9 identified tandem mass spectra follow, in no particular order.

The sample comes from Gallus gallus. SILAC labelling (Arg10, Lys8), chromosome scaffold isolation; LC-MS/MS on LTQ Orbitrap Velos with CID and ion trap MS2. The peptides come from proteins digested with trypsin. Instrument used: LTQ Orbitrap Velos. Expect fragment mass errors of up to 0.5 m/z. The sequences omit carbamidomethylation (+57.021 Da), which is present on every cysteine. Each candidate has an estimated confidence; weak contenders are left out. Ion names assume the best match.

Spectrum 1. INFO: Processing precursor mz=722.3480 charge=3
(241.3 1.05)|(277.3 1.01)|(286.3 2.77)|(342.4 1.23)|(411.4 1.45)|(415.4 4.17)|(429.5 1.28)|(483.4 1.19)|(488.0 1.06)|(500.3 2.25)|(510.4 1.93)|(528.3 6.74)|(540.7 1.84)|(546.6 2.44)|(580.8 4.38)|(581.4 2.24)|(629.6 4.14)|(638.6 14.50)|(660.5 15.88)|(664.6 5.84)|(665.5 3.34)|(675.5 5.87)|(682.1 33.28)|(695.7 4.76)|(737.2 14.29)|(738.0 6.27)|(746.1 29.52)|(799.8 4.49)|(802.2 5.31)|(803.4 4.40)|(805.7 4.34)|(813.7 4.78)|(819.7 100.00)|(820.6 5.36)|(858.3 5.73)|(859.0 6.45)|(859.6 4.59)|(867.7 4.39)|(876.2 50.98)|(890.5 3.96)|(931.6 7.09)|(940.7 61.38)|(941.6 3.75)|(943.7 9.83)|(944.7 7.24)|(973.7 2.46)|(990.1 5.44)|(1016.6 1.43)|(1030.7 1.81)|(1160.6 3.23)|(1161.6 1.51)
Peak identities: 819.7 -> y13^2; 940.7 -> y15^2; 876.2 -> y14^2; 682.1 -> y11^2; 746.1 -> y12^2; 660.5 -> y16^3; 638.6 -> y10^2; 737.2 -> y12-H2O^2 or y12-NH3^2; 528.3 -> b5; 675.5 -> b6; 990.1 -> y16^2; 580.8 -> y9^2; 415.4 -> b4; 890.5 -> b8; 1160.6 -> y9; 286.3 -> b3; 500.3 -> a5; 1161.6 -> y9 M+1
Likeliest peptide: DAVELFQSDPEAFQIYHR
Estimated probability: 90%
Chemical formula: C98H141N25O31; Explained intensity: 74%; Backbone bonds with an ion: 8 of 17; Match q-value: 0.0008; Precursor neutral mass: 2164.022 Da

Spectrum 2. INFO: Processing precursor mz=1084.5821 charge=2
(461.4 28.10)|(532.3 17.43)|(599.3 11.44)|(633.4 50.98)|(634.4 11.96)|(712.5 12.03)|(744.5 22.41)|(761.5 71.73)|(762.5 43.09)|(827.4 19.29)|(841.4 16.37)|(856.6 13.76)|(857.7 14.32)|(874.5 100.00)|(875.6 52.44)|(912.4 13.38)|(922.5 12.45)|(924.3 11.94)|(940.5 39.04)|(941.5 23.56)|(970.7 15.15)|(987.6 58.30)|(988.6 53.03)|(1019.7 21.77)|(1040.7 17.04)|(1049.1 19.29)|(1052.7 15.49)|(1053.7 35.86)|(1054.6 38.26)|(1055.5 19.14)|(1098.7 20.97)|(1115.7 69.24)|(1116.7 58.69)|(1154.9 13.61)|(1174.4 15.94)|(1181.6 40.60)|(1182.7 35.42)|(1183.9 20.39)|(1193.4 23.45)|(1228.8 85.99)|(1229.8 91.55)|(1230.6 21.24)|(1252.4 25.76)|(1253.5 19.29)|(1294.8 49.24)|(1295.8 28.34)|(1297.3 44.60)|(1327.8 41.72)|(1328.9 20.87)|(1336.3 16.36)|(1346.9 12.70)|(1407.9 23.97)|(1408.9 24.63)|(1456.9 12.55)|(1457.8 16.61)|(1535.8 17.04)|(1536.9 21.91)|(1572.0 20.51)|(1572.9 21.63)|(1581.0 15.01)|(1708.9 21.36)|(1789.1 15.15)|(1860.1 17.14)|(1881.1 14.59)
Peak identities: 874.5 -> y8; 1228.8 -> y11; 761.5 -> y7; 1115.7 -> y10; 1116.7 -> y10 M+1; 987.6 -> y9; 875.6 -> y8 M+1; 633.4 -> y6; 1294.8 -> b12; 762.5 -> y7 M+1; 1327.8 -> y12; 1181.6 -> b11; 940.5 -> b9; 1053.7 -> b10; 1182.7 -> b11 M+1; 1295.8 -> b12 M+1; 461.4 -> y4; 1408.9 -> b13 M+1; 1407.9 -> b13; 941.5 -> b9 M+1; 744.5 -> y7-NH3; 1572.9 -> y14 M+1; 1098.7 -> y10-NH3; 1328.9 -> y12 M+1; 1572.0 -> y14; 532.3 -> y5; 1535.8 -> b14; 841.4 -> b8; 970.7 -> y9-NH3 or y18-H2O^2; 856.6 -> y8-H2O; 1456.9 -> y13; 922.5 -> b9-H2O; 712.5 -> b7; 634.4 -> y6 M+1
Likeliest peptide: IPVASEDEVLQLLQTATANR
Estimated probability: 99%
Chemical formula: C93H158N26O33; Explained intensity: 64%; Backbone bonds with an ion: 11 of 19; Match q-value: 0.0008; Precursor neutral mass: 2167.150 Da

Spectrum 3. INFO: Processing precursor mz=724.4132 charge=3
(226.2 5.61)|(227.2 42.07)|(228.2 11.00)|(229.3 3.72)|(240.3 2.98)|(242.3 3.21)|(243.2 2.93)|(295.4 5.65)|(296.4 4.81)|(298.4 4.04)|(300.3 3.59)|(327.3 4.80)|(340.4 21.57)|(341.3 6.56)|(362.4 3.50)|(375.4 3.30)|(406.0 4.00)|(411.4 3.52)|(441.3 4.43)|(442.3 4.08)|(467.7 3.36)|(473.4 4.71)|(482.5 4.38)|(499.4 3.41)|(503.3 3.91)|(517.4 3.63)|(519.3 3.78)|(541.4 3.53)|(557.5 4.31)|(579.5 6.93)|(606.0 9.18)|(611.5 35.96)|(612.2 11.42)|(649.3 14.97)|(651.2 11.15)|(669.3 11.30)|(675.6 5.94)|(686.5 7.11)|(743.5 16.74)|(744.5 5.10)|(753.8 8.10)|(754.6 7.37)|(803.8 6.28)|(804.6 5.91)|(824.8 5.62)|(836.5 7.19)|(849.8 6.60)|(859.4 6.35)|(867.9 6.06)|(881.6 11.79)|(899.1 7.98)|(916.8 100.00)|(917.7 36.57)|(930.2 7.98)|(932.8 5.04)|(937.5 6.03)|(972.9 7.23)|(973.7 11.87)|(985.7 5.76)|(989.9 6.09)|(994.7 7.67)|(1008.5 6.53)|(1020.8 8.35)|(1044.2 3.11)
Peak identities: 916.8 -> y18^2; 227.2 -> b2; 611.5 -> y18^3; 340.4 -> b3; 649.3 -> y19^3 or b6-NH3; 881.6 -> b9; 1020.8 -> y20-H2O^2; 753.8 -> y15^2; 675.6 -> y6; 362.4 -> y3
Likeliest peptide: LLLPQTSAGNSETALSIISKK
Estimated probability: 99%
Chemical formula: C95H167N25O32; Explained intensity: 42%; Backbone bonds with an ion: 6 of 20; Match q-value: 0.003; Precursor neutral mass: 2170.218 Da

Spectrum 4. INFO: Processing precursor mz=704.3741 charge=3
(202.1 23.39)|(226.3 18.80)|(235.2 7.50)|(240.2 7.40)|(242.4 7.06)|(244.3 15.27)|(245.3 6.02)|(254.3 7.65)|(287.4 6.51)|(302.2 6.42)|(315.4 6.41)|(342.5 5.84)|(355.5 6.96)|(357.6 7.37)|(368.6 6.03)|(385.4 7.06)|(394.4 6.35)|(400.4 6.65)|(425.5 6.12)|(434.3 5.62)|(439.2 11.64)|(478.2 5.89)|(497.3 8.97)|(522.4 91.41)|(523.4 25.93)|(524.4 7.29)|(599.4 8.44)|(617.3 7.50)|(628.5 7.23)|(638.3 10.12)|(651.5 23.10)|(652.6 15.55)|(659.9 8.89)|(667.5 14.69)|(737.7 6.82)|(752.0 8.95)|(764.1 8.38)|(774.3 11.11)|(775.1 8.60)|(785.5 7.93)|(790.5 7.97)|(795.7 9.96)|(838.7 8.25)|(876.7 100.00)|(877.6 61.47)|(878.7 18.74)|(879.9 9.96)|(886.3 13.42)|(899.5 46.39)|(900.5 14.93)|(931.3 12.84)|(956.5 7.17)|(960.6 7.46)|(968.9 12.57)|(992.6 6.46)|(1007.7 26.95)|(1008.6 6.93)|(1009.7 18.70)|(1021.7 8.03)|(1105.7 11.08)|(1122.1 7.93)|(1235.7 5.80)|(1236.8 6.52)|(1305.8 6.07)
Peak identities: 876.7 -> y7; 522.4 -> y4; 877.6 -> y7 M+1; 1007.7 -> y8; 523.4 -> y4 M+1; 202.1 -> b2; 651.5 -> y5; 439.2 -> y7^2; 774.3 -> y13^2; 795.7 -> b14^2; 790.5 -> b7-NH3; 1008.6 -> y8 M+1; 287.4 -> a3; 315.4 -> b3; 425.5 -> y3; 1235.7 -> b11
Likeliest peptide: SNISYKNPSLMPKEPHIR
Estimated probability: 99%
Chemical formula: C93H151N27O27S; Explained intensity: 47%; Backbone bonds with an ion: 8 of 17; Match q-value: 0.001; Precursor neutral mass: 2110.100 Da

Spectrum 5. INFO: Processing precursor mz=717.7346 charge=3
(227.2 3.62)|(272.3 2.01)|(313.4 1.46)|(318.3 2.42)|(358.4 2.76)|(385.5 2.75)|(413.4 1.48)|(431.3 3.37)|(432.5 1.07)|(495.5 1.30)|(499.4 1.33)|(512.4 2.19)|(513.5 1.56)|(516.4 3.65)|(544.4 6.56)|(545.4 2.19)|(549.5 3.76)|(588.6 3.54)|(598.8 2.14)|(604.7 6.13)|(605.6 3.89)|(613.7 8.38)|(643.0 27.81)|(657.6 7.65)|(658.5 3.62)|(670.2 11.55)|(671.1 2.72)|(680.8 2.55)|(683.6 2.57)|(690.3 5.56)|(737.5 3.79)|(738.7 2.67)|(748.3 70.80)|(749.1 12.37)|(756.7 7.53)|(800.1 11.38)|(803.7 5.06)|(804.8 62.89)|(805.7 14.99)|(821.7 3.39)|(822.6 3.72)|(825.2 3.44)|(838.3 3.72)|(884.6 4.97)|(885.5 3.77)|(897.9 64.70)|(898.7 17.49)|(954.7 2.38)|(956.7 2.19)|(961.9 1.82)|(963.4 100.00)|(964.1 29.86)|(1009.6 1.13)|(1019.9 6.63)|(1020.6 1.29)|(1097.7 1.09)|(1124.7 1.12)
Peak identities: 963.4 -> y16^2; 748.3 -> y13^2; 897.9 -> y15^2; 804.8 -> y14^2; 670.2 -> y11^2; 613.7 -> y10^2; 657.6 -> b5; 756.7 -> b6; 1019.9 -> y17^2; 544.4 -> b4; 884.6 -> y7; 737.5 -> y6; 549.5 -> y9^2; 227.2 -> b2; 658.5 -> b5 M+1; 358.4 -> b3; 385.5 -> y3; 545.4 -> b4 M+1; 272.3 -> y2; 1097.7 -> y9
Likeliest peptide: ILMWLVGLQNVFSHQLPR
Estimated probability: 99%
Chemical formula: C101H159N27O23S; Explained intensity: 66%; Backbone bonds with an ion: 13 of 17; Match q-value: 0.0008; Precursor neutral mass: 2150.182 Da

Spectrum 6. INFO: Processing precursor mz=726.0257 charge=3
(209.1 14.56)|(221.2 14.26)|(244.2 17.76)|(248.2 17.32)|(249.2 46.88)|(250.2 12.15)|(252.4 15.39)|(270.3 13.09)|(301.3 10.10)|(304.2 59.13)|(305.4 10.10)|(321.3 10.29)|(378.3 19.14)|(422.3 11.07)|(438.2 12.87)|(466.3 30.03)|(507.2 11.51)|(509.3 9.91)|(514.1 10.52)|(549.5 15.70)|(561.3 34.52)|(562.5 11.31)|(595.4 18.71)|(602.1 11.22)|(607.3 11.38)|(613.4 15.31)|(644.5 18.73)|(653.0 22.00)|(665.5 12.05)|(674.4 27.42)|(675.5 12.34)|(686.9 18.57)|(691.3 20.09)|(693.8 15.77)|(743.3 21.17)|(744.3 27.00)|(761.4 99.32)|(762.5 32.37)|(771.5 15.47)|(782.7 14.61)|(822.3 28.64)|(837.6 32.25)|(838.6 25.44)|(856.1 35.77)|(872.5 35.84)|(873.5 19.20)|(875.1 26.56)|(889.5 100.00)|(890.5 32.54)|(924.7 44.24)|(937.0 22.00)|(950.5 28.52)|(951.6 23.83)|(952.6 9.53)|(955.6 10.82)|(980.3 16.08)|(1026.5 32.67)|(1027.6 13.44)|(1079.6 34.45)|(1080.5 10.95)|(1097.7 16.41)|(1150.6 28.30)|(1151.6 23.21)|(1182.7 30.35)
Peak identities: 889.5 -> y7; 761.4 -> y6; 304.2 -> y2; 924.7 -> y15^2; 872.5 -> b15^2; 856.1 -> y14^2; 561.3 -> y4; 1079.6 -> b9; 1026.5 -> y8; 890.5 -> y7 M+1; 762.5 -> y6 M+1; 837.6 -> b7; 466.3 -> b4; 950.5 -> b8; 1150.6 -> b10; 674.4 -> y5; 1151.6 -> b10 M+1; 937.0 -> b16^2; 644.5 -> b11^2; 595.4 -> b5; 1097.7 -> y9; 549.5 -> y9^2; 1027.6 -> y8 M+1; 675.5 -> y5 M+1; 562.5 -> y4 M+1; 1080.5 -> b9 M+1
Likeliest peptide: SLQHEELLEAHQSLQEER
Estimated probability: 99%
Chemical formula: C91H146N28O34; Explained intensity: 57%; Backbone bonds with an ion: 13 of 17; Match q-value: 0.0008; Precursor neutral mass: 2175.055 Da

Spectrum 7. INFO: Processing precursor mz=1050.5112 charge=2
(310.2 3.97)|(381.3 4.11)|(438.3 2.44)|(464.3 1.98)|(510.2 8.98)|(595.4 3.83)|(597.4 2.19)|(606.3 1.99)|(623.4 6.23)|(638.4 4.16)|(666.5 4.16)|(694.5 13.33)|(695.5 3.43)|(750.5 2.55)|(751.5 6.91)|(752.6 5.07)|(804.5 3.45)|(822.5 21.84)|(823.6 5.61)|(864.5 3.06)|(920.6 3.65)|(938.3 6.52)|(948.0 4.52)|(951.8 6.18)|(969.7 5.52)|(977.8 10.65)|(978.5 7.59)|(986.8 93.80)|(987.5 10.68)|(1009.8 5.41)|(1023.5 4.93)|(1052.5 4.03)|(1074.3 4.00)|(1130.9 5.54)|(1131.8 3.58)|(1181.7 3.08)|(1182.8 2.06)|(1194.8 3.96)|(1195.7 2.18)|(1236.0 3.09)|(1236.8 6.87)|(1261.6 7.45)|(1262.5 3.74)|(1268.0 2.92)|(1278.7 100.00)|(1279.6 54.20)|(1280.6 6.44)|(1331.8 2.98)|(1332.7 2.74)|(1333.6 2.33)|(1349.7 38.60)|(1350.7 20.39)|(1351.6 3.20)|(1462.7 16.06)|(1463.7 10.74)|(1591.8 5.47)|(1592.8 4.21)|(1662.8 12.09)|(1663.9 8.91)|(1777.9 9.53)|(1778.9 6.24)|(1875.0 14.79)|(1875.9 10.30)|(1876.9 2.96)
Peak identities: 1278.7 -> y10; 986.8 -> y17^2; 1279.6 -> y10 M+1; 1349.7 -> y11; 822.5 -> b8; 1462.7 -> y12; 1875.0 -> y16; 1662.8 -> y14; 1463.7 -> y12 M+1; 977.8 -> y17-H2O^2; 1875.9 -> y16 M+1; 1777.9 -> y15; 1663.9 -> y14 M+1; 1261.6 -> y10-NH3; 751.5 -> b7; 1236.8 -> b12; 1778.9 -> y15 M+1; 823.6 -> b8 M+1; 1591.8 -> y13; 1592.8 -> y13 M+1; 638.4 -> b6; 1052.5 -> y8; 1262.5 -> y10-NH3 M+1; 804.5 -> b8-H2O; 1181.7 -> y9; 864.5 -> y6; 1331.8 -> y11-H2O; 750.5 -> y5; 438.3 -> b4; 1182.8 -> y9 M+1
Likeliest peptide: KPPDAELAPETSNFNWQR
Estimated probability: 99%
Chemical formula: C93H138N26O30; Explained intensity: 73%; Backbone bonds with an ion: 12 of 17; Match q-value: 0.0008; Precursor neutral mass: 2099.008 Da

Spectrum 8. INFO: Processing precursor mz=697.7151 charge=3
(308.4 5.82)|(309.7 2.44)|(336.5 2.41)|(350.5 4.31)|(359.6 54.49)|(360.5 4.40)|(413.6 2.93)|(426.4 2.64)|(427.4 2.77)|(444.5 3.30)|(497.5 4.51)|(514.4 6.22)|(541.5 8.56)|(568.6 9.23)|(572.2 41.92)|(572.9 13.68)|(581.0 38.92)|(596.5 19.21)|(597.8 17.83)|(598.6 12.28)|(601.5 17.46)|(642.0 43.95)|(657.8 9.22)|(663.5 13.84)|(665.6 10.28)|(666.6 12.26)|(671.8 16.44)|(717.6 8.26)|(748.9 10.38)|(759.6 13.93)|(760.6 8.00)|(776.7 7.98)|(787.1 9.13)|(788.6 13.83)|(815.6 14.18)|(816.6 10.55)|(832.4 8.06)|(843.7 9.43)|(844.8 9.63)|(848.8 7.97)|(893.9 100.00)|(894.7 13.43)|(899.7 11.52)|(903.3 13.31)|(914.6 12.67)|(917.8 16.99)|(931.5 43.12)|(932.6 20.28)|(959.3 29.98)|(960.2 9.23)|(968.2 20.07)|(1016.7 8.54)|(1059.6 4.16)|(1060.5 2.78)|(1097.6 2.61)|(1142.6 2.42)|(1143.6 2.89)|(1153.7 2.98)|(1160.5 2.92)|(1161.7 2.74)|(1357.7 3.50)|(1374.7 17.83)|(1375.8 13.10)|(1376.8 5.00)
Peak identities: 359.6 -> y6^2; 931.5 -> y8 or b8; 581.0 -> y10^2 or b10^2; 959.3 -> b17^2 or y17-H2O^2; 968.2 -> y17^2; 596.5 -> b5; 1374.7 -> b12; 759.6 -> b6; 1375.8 -> b12 M+1; 914.6 -> y8-NH3 or b8-NH3; 748.9 -> y13^2; 717.6 -> y6; 832.4 -> y7; 760.6 -> b6 M+1; 514.4 -> y4-NH3; 497.5 -> b4; 1059.6 -> b9; 1357.7 -> b12-NH3; 1060.5 -> b9 M+1; 309.7 -> y5^2
Likeliest peptide: RLLNVYGDQTVDVSTVRR
Estimated probability: 99%
Chemical formula: C89H151N29O29; Explained intensity: 37%; Backbone bonds with an ion: 8 of 17; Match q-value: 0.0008; Precursor neutral mass: 2090.123 Da

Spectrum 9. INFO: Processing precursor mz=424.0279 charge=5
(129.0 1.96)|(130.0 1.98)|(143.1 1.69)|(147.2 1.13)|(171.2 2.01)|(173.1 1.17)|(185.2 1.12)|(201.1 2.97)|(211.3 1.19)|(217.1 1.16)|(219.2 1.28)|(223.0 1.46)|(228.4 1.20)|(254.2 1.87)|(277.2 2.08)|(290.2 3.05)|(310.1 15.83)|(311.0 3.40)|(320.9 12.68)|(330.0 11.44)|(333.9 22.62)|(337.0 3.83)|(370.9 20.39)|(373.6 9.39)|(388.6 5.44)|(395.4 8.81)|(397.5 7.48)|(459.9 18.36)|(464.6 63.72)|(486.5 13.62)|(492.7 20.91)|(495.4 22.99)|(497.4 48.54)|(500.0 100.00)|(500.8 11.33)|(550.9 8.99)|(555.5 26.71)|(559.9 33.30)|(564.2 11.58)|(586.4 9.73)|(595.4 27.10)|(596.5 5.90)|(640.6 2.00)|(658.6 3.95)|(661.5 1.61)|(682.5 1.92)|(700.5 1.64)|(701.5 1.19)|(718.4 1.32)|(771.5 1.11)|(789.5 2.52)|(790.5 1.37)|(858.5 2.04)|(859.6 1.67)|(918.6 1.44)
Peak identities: 500.0 -> y9^2; 464.6 -> y8^2; 559.9 -> b10^2; 595.4 -> b11^2; 555.5 -> y10-H2O^2; 495.4 -> b9^2; 333.9 -> y9^3; 459.9 -> b8^2; 486.5 -> b9-H2O^2; 564.2 -> y10^2; 330.0 -> b3-H2O or y5^2; 586.4 -> b11-H2O^2; 550.9 -> b10-H2O^2; 395.4 -> b7^2; 658.6 -> y5; 201.1 -> b2-H2O; 277.2 -> y2-NH3
Likeliest peptide: MSEEKLAEAEAVGLHKVFK
Estimated probability: 99%
Chemical formula: C94H154N24O29S; Explained intensity: 65%; Backbone bonds with an ion: 6 of 18; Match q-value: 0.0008; Precursor neutral mass: 2115.103 Da